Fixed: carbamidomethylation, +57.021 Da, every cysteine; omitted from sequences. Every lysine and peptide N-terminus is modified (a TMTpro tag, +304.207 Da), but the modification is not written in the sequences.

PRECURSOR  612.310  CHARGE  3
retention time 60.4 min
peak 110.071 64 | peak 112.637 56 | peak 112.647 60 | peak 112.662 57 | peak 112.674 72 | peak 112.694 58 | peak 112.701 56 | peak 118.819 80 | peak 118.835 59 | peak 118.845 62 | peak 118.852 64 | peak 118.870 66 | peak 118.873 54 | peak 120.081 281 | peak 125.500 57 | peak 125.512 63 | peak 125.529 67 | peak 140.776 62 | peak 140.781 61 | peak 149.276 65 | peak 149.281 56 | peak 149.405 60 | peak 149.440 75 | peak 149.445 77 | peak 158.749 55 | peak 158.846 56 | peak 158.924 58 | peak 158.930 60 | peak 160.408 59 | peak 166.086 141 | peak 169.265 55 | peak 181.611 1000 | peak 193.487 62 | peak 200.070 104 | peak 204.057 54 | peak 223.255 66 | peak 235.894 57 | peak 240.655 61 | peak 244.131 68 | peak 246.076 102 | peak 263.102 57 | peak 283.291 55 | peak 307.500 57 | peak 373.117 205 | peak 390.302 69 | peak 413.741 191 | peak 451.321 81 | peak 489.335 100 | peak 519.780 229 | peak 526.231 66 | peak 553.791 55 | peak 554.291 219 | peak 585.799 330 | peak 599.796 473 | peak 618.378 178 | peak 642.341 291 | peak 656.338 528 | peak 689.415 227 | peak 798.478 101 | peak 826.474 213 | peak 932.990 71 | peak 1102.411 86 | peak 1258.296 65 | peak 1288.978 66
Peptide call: LAEAHPDCLMLNF
Estimated probability: 99%
Alternatives: -
Chemical formula: C75[13C]7H128N18[15N]2O23S2
Calculated mass: 1833.9078 Da
Explained intensity: 39%
Cleavages seen: 8 of 12
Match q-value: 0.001
Protein: Negative elongation factor C/D (NELFCD, Q8IXH7)
Organism: Homo sapiens
Specificity: one end was not made by the enzyme
Stretches of unproven order: L1-A2, P6-D7, M10-N12
Labelled peaks: 656.338 b9++ | 599.796 b8++ | 120.081 imm(F) | 519.780 b7++ | 689.415 b4 | 826.474 b5 | 373.117 internal-PDC | 413.741 b5++ | 618.378 b3 | 166.086 y1 | 798.478 a5 | 489.335 b2 | 390.302 a1 | 110.071 imm(H) | 263.102 y2-NH3

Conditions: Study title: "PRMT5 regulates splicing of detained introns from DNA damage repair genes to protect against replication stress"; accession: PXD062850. Sample organism: Homo sapiens. Conditions of this sample: material: Merkel cell carcinoma cells. Enzyme used for proteolysis: trypsin. Spectra were recorded on Orbitrap Eclipse using HCD fragmentation.